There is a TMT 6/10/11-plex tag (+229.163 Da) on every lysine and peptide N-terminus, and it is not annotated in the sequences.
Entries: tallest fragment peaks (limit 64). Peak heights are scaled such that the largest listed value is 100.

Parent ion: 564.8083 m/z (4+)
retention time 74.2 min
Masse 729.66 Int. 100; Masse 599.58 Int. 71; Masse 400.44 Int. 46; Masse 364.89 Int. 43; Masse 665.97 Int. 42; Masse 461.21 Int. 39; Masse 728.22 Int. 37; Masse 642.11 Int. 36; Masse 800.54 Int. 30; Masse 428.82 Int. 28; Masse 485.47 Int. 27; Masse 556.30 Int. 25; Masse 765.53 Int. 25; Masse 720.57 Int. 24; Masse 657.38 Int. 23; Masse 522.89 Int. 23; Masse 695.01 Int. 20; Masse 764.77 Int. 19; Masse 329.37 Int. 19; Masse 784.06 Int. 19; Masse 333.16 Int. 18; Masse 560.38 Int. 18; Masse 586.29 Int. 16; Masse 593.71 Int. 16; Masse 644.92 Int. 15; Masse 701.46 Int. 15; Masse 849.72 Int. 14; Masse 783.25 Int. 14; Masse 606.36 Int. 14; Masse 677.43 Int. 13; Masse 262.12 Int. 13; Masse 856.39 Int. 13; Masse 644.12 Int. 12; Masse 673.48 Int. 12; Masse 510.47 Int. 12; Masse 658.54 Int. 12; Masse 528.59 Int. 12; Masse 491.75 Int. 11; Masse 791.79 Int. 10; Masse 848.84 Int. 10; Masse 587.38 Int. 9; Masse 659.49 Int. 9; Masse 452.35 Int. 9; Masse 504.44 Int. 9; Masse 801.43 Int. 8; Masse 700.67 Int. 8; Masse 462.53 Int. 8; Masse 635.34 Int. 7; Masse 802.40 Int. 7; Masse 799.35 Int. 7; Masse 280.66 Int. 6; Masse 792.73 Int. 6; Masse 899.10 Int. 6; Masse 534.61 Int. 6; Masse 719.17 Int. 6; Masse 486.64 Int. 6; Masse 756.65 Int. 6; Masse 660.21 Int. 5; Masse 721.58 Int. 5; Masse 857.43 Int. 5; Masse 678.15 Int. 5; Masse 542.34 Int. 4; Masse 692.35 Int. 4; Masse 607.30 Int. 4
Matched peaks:
* 262.12 = y2
* 333.16 = y3
* 461.21 = y4
* 280.66 = y5^2
* 673.48 = y6
* 452.35 = y8^2
* 729.66 = y14^2
* 800.54 = y16^2
* 586.29 = b3
* 657.38 = b4
* 364.89 = b5^2
* 799.35 = b6
* 400.44 = b6^2
* 856.39 = b7
* 606.36 = b10^2
* 642.11 = b11^2
* 677.43 = b12^2
* 848.84 = b15^2
* 635.34 = y12-18^2
* 728.22 = b13^2 or b5
* 658.54 = b4 iso1
* 857.43 = b7 iso1
Likeliest peptide: LNEAAAGLNQAATELVQASR [0.99]
Modifications: only the fixed ones
Calculated monoisotopic mass: 2255.2073 Da
Error: -1.4 ppm
Explained intensity: 45%
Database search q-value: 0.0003
Protein match: Talin-1 (TLN1, Q9Y490)
Taxon: Homo sapiens
Order not shown by the fragments: L1-E3, L8-Q10, T13-E14, S19-R20

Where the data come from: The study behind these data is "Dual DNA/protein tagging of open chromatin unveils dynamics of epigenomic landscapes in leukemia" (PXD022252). This one is from Homo sapiens. Experimental condition: material: nuclear lysate; extract: streptavidin enrichment of biotin-tagged chromatin proteins. Cleaved with trypsin. Instrument: LTQ Orbitrap, CID. Fragment m/z values are accurate only to about 0.5.